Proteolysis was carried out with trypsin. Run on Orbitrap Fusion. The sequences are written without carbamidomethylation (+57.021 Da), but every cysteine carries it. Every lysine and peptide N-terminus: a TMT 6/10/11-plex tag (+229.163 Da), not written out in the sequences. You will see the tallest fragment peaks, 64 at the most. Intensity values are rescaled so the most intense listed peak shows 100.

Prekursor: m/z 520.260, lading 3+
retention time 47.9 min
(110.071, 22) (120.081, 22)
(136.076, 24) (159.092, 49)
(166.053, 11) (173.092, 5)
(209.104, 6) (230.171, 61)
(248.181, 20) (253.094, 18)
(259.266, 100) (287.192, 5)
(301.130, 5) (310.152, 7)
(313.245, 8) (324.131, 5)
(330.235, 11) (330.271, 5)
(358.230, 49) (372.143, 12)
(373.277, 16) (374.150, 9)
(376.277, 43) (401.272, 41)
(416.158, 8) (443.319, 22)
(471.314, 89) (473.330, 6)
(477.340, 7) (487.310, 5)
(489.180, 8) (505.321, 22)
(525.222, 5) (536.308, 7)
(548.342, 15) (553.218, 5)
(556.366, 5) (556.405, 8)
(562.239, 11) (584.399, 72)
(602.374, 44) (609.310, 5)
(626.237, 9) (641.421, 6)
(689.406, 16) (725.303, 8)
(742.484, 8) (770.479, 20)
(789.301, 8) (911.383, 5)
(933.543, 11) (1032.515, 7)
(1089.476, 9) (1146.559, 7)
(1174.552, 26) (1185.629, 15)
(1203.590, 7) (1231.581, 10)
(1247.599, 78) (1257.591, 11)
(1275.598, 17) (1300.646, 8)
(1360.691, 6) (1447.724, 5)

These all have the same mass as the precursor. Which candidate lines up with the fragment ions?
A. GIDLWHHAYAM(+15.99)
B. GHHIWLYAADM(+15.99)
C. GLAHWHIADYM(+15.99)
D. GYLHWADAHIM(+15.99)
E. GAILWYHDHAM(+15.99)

E
The counts of b and y ions that match are 2 for A, 2 for B, 3 for C, 2 for D and 12 for E.

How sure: firm, 99%
Fragment matches: Imm-H at 110.071; Imm-Y at 136.076; Imm-W at 159.092; y1 at 166.053; y2-CH4SO at 173.092; cleaved tag at 230.171; b1 at 287.192; y3-CH4SO at 310.152; int(DHA) at 324.131; a2 at 330.235; b2 at 358.230; y3 at 374.150; int(YHD) at 416.158; a3 at 443.319; b3 at 471.314; y4 at 489.180; int(YHDH) at 553.218; a4 at 556.405; y5-CH4SO at 562.239; b4 at 584.399; y5 at 626.237; y6-CH4SO at 725.303; a5 at 742.484; b5 at 770.479; y6 at 789.301; y7-CH4SO at 911.383; b6 at 933.543; b8 at 1185.629